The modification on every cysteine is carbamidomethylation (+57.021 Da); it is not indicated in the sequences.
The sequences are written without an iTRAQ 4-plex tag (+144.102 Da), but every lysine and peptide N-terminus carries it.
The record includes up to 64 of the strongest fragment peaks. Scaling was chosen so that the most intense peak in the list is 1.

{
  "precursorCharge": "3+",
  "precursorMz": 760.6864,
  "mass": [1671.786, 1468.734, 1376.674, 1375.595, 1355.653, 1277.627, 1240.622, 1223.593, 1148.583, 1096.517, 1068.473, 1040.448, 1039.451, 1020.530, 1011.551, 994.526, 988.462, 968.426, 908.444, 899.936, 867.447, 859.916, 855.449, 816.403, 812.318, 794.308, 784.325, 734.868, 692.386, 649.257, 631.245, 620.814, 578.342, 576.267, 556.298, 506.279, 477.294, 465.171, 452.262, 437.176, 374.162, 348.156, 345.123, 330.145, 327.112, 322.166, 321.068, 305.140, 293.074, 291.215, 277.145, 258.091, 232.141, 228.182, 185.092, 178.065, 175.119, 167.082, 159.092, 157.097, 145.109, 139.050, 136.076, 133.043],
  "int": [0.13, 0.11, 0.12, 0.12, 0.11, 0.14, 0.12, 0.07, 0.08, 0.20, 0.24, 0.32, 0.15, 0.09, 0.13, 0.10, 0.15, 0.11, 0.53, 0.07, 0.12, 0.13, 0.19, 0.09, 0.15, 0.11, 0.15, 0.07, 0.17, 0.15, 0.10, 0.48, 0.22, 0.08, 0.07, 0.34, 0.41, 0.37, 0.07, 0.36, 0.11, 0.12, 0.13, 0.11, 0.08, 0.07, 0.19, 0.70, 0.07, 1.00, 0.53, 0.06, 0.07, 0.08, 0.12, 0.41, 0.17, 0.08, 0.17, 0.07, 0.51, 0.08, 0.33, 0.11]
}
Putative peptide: CCPSYLDNDRYNTWK
Estimated probability: 99%
PTMs: only the fixed ones
Elemental formula: C93[13C]6H146N26[15N]2O30S2
Matched intensity: 74%
Source protein: Sperm microtubule inner protein 6 (SPMIP6, Q2MH31)
Protein's organism: Mus musculus
Precursor neutral mass: 2279.037 Da
Fragment assignments: y1 = 291.22 | b1 = 305.14 | a1 = 277.15 | y13++ = 908.44 | tag ion = 145.11 | y8++ = 620.81 | y2 = 477.29 | b2 = 465.17 | a2 = 437.18 | y6++ = 506.28 | imm. Y = 136.08 | y3 = 578.34 | y5 = 855.45 | imm. W = 159.09 | y4 = 692.39 | y14++ = 988.46 | b5 = 812.32 | b4 = 649.26 | a5 = 784.33 | int. CPS = 345.12 | y12++ = 859.92 | y6 = 1011.55 | y8 = 1240.62 | int. PSY = 348.16 | int. PS = 185.09 | int. PSY-H2O = 330.15 | y10 = 1468.73 | imm. C(cam) = 133.04 | y9 = 1355.65 | b5-H2O = 794.31 | b4-H2O = 631.25 | y6-NH3 = 994.53 | y11++ = 816.40 | int. CPS-H2O = 327.11 | int. PS-H2O = 167.08 | int. PSYLD = 576.27 | y13-NH3++ = 899.94 | y8-NH3 = 1223.59 | int. PS-CO = 157.10 | y10++ = 734.87 | int. CP = 258.09

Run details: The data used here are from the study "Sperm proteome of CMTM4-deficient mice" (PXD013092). Biological source: Mus musculus. Conditions of this sample: material: sperm; itraq mix: Cmtm4 knockout and wild type. Proteolysis was carried out with trypsin. The peptides were measured on Q Exactive.